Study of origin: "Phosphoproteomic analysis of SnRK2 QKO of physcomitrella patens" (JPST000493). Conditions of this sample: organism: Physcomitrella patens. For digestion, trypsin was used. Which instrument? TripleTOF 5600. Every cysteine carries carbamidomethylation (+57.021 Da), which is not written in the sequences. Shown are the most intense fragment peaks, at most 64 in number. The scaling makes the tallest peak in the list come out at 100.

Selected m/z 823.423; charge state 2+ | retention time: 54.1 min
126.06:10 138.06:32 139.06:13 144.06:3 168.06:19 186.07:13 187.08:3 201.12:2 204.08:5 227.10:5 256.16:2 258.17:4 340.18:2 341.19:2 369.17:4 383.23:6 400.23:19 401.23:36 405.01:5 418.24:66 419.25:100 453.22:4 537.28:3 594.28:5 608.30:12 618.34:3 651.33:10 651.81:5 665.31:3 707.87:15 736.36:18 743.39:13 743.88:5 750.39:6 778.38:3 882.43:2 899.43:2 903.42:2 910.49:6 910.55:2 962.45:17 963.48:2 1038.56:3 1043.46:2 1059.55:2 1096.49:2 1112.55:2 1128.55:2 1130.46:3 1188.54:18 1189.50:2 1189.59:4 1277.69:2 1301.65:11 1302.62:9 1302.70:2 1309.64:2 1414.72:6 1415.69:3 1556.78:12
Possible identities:
#1 APEAPAAQPEPELIAAA (confidence 99%)
Modifications: none; Explained intensity: 19%; Cleavages seen: 9 of 16; Residues whose order the peaks leave open: A1-A4, P5-A6, P9-E10, P11-E12
Ions assigned: 910.49 [y9]; 1038.56 [y10]; 1277.69 [y13]; 369.17 [b4]; 537.28 [b6]; 608.30 [b7]; 736.36 [b8]; 962.45 [b10]; 1188.54 [b12]; 1301.65 [b13]; 1414.72 [b14]; 1556.78 [b16]